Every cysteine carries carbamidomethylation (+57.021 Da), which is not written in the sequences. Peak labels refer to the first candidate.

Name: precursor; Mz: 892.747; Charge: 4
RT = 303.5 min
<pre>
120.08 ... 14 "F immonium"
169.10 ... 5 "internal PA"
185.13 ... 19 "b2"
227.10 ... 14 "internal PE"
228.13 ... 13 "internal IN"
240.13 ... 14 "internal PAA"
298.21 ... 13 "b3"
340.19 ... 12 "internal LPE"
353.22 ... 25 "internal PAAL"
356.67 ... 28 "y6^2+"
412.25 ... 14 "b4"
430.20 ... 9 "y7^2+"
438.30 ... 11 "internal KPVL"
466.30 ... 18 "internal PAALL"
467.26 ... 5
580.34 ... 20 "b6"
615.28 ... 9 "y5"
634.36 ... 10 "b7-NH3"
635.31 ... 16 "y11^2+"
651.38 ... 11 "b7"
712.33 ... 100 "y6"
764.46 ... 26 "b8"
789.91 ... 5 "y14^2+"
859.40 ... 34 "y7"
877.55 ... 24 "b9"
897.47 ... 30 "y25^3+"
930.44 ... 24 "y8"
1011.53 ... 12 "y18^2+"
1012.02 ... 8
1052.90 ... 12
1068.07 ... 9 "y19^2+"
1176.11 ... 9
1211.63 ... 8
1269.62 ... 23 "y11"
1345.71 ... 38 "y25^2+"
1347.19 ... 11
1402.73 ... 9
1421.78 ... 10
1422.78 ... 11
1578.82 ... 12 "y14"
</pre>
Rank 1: LAINPAALLPTAASQISEVKPVLPELAFPSSEHR at M+1
Conf.: 85%
Lower-ranked matches: n/a
PTMs: none | Neutral mass: 3566.959 Da (M+1 peak)

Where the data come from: This one is from Homo sapiens. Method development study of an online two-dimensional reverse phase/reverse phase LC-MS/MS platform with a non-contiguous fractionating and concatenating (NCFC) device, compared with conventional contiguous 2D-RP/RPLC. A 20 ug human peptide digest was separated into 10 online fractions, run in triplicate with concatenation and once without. The sample: fraction: 03. Ion dissociation was performed by HCD.